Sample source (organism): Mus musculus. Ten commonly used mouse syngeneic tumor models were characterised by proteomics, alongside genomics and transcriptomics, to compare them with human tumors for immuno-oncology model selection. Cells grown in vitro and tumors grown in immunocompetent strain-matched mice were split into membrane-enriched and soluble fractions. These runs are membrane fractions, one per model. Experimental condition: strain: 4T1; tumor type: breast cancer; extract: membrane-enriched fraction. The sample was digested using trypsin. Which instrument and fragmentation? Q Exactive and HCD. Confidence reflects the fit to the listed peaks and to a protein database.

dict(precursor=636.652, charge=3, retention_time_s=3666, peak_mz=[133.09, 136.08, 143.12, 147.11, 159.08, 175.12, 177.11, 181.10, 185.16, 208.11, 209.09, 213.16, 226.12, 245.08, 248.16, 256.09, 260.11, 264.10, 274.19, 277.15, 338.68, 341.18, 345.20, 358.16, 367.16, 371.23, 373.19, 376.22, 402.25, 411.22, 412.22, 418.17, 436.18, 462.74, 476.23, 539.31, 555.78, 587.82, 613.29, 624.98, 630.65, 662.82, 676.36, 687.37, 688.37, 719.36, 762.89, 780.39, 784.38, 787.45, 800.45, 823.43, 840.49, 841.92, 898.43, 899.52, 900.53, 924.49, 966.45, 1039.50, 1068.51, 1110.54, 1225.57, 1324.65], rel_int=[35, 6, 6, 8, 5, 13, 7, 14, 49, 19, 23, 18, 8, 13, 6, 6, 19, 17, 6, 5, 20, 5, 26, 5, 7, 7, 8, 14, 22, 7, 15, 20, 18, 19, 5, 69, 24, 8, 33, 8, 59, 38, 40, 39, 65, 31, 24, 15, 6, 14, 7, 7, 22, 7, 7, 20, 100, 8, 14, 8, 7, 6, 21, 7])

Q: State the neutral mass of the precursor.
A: 1906.934 Da; that is (m/z − 1.00728) times 3.

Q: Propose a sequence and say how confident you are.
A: QPGTSLVDADTFHHQVR 99%

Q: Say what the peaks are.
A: 539.31 y4, 630.65 parent-H2O+++, 185.16 int LV-CO, 676.36 y5, 662.82 y11++, 613.29 y10++, 719.36 y12++, 762.89 y13++, 555.78 y9++, 209.09 b2-NH3, 402.25 y3, 1225.57 y10, 338.68 y5++, 208.11 b2-H2O, 462.74 y7++, 213.16 int LV, 412.22 y6++, 780.39 b8-H2O, 966.45 b10-H2O, 175.12 y1, 226.12 b2, 924.49 y7, 1039.50 y8, 823.43 y6, 841.92 y15++, 1324.65 y11, 367.16 b4-NH3, 1110.54 y9, 274.19 y2, 159.08 int GT

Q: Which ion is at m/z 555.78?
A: m/z: 555.78 | Ion: y9++ | Description: the last 9 residues (ADTFHHQVR), charge 2+

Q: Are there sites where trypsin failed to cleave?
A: Zero missed sites.

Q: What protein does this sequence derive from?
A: Emerin (Emd, O08579), residues 120 to 136.